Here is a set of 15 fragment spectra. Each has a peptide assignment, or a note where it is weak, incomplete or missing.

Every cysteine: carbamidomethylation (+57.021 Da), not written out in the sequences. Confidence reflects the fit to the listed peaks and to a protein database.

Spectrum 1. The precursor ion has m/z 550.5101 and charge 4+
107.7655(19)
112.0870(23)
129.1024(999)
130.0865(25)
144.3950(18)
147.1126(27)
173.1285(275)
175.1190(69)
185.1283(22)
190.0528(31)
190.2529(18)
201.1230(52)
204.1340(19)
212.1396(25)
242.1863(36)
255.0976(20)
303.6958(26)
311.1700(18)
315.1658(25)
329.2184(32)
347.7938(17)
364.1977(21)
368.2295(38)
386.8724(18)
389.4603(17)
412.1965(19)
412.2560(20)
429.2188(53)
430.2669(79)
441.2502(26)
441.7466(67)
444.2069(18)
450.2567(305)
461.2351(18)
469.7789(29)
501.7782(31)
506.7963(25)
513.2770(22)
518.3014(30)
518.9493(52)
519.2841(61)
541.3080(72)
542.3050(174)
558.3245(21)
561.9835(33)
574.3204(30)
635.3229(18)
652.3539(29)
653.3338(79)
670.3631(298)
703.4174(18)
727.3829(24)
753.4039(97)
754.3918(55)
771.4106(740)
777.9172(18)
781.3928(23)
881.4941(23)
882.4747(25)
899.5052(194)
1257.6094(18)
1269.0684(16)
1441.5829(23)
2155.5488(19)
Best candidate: none found

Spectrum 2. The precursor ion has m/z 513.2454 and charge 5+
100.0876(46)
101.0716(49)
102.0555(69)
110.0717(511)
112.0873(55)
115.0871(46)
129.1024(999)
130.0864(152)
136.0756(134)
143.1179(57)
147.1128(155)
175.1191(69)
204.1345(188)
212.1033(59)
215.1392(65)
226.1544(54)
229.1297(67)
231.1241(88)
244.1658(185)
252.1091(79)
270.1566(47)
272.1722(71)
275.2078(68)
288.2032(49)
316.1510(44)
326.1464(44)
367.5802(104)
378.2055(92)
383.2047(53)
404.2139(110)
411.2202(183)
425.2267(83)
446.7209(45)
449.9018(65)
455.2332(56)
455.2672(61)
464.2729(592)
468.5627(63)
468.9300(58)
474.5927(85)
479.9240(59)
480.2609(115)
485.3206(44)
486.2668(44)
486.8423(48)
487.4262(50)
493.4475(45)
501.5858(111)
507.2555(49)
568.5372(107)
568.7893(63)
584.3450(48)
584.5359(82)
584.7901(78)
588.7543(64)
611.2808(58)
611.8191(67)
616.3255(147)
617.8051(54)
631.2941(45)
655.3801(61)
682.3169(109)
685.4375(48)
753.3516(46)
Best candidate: unknown

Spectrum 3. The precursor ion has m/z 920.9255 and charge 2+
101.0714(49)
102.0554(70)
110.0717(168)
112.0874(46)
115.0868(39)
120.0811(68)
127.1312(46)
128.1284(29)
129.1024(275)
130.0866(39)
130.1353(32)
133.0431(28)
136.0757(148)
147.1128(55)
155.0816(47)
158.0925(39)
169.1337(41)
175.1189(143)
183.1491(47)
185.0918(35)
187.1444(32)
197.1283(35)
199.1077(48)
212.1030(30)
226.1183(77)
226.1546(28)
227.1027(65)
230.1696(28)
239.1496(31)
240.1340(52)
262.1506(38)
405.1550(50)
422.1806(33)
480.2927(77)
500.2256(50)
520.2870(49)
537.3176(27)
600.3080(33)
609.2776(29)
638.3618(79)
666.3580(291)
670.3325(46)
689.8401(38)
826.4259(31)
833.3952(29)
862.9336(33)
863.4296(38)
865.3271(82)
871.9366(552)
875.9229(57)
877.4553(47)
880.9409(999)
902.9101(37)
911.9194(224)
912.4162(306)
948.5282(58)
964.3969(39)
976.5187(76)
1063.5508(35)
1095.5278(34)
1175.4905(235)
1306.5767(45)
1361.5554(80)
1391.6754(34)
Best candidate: unassigned

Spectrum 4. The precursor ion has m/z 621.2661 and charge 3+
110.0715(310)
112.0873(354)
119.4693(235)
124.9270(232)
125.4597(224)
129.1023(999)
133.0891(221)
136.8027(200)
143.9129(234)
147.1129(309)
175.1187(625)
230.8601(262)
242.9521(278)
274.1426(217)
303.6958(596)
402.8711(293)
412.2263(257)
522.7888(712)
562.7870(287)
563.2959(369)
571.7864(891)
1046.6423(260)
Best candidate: unknown

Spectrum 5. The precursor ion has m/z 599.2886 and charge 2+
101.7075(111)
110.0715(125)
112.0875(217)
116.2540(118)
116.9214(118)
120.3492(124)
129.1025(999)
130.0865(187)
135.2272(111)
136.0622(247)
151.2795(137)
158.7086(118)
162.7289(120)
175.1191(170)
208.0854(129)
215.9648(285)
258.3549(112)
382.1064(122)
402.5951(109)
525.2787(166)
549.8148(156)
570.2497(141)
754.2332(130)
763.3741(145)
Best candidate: unknown

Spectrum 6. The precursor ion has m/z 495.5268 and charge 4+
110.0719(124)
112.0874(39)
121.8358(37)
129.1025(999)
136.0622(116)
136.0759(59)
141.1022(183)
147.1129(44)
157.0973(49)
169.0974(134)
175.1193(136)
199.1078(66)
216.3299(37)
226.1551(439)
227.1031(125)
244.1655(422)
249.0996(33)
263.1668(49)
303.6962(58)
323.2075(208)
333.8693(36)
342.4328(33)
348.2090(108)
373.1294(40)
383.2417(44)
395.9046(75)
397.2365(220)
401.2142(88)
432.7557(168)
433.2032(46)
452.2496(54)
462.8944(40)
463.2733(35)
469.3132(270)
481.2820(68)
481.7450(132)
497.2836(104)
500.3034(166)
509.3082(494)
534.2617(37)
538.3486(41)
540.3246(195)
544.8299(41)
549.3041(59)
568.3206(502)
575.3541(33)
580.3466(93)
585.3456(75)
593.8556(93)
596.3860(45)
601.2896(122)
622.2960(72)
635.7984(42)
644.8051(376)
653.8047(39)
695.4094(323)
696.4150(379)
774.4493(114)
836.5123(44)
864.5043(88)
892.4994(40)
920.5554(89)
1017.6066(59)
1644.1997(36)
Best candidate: not identified

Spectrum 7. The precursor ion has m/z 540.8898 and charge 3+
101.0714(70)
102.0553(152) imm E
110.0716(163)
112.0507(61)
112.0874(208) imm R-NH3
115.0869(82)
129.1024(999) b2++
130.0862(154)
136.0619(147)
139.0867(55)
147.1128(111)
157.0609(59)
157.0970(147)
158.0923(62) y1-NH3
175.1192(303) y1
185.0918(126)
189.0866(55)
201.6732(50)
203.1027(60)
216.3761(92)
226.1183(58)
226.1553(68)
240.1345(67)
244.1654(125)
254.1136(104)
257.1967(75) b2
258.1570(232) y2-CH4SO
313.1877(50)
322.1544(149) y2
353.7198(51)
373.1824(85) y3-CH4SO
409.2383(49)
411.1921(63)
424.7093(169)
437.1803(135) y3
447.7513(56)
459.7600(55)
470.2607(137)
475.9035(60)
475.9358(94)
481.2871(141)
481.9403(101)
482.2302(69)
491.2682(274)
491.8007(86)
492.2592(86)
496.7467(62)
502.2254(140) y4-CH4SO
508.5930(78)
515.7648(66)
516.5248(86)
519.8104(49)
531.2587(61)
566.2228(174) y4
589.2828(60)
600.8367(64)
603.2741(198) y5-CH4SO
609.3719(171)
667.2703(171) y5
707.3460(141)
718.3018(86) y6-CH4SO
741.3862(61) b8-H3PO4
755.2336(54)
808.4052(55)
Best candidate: KKSVGGDS[Phospho]DTEDM[Oxidation]R [uncertain]; KKS[Phospho]VGGDSDTEDM[Oxidation]R [uncertain]
Localization is not certain.
From protein: Protein TASOR (TASOR, Q9UK61)

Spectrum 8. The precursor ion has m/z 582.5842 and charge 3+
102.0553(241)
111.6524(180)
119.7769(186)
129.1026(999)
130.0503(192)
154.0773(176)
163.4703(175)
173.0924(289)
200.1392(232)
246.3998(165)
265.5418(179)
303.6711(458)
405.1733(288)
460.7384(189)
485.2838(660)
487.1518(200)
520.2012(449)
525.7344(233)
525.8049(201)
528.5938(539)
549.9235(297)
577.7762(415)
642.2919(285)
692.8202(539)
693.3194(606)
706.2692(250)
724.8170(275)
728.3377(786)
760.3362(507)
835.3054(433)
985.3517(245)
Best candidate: unassigned

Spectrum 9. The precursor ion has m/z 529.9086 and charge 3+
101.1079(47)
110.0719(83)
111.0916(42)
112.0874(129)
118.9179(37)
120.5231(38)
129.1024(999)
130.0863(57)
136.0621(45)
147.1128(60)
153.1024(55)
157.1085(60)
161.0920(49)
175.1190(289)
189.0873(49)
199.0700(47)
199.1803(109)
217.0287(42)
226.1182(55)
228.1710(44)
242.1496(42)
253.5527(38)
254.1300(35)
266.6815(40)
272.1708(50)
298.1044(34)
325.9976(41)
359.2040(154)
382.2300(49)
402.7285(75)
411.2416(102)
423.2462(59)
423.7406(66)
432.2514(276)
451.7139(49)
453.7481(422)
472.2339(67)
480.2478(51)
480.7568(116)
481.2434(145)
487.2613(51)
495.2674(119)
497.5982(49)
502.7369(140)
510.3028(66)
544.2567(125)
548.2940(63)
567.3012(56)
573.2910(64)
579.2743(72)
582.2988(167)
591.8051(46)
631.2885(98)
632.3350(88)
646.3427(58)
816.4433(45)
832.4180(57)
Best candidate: none found

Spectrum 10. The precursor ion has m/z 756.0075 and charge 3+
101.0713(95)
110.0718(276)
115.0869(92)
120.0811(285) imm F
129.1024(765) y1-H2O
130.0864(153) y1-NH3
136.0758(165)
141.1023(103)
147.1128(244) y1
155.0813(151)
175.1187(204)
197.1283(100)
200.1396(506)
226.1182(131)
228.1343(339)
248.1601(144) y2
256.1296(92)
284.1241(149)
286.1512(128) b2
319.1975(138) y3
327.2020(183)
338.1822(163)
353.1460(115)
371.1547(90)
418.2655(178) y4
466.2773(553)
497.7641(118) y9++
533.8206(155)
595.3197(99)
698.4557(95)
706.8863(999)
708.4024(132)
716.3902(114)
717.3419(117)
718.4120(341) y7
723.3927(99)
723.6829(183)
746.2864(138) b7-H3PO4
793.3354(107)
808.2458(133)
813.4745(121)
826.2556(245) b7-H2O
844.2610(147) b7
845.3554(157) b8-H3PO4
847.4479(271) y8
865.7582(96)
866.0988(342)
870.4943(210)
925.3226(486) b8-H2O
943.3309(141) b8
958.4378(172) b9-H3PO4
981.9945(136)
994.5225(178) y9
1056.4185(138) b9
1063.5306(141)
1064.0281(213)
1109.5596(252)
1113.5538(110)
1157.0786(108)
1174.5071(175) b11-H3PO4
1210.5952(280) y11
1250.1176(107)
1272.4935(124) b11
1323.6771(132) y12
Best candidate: RES[Phospho]CGSSVLTDFEGKDVATK [favoured]; RESCGS[Phospho]SVLTDFEGKDVATK [outside chance]; RESCGSS[Phospho]VLTDFEGKDVATK [outside chance]
Localization is not certain.
From protein: Zinc finger protein 185 (ZNF185, O15231)

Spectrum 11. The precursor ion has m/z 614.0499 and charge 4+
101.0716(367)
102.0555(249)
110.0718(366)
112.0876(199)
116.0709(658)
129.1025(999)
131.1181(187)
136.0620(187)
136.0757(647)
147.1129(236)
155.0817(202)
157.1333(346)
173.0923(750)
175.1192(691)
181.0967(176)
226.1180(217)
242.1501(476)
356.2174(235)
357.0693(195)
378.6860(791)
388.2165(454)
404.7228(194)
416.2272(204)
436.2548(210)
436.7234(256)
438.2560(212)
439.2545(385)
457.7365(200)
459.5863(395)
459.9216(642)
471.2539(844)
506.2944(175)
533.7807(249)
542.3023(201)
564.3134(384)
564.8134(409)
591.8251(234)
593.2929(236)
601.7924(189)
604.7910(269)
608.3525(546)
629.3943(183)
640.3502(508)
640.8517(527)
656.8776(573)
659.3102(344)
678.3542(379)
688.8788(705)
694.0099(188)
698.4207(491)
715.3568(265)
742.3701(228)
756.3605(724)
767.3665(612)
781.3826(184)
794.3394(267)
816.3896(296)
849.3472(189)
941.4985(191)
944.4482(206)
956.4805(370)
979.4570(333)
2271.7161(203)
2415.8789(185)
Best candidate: unknown

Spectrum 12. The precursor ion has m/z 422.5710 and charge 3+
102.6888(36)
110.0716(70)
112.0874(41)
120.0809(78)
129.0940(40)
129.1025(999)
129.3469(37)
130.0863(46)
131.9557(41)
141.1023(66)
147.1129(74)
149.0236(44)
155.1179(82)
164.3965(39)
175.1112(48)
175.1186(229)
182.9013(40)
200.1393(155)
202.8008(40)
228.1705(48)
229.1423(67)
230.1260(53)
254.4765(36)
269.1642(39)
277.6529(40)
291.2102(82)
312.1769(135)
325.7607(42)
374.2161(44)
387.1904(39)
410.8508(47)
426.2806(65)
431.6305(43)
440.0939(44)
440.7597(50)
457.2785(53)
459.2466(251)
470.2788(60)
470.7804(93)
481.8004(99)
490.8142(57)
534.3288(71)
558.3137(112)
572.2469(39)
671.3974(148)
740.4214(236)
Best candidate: none found

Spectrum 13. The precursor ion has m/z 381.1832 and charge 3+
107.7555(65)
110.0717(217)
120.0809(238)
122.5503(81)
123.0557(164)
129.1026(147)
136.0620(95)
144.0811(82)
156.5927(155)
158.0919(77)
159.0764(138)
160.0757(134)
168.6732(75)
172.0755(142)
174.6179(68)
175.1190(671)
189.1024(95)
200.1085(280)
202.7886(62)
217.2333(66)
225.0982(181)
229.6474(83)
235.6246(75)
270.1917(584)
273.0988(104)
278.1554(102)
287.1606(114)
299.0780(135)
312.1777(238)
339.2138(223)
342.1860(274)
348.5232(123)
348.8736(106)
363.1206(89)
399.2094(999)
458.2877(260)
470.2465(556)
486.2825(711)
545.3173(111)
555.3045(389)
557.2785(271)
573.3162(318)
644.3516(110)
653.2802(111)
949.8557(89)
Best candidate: no confident match

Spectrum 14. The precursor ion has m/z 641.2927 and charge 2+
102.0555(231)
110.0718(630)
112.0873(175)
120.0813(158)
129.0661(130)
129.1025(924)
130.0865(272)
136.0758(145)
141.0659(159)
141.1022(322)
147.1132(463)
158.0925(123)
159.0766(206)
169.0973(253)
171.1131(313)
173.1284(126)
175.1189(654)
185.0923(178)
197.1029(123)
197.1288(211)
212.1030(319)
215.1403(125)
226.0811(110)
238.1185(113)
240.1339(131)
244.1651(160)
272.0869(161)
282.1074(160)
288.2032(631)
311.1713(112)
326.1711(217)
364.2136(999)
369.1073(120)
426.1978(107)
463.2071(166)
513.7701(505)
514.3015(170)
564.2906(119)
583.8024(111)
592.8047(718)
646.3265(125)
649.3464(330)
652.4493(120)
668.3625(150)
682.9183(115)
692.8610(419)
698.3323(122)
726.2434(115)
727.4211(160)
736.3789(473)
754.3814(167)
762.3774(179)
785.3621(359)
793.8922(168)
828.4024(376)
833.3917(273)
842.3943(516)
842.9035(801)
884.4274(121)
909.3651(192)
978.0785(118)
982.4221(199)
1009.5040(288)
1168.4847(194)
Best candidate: none found

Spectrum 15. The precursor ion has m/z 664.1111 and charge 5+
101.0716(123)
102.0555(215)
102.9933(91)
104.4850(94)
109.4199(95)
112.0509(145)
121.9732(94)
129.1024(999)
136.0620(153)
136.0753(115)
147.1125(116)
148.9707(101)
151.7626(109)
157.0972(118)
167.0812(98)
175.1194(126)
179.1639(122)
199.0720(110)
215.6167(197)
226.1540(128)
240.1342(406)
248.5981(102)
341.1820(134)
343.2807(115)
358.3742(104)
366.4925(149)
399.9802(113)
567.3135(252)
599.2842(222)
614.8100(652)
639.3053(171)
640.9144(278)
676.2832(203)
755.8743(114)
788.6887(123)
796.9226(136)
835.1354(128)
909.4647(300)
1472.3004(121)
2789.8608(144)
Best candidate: unknown

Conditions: Organism of origin: Homo sapiens. Run on Q Exactive HF.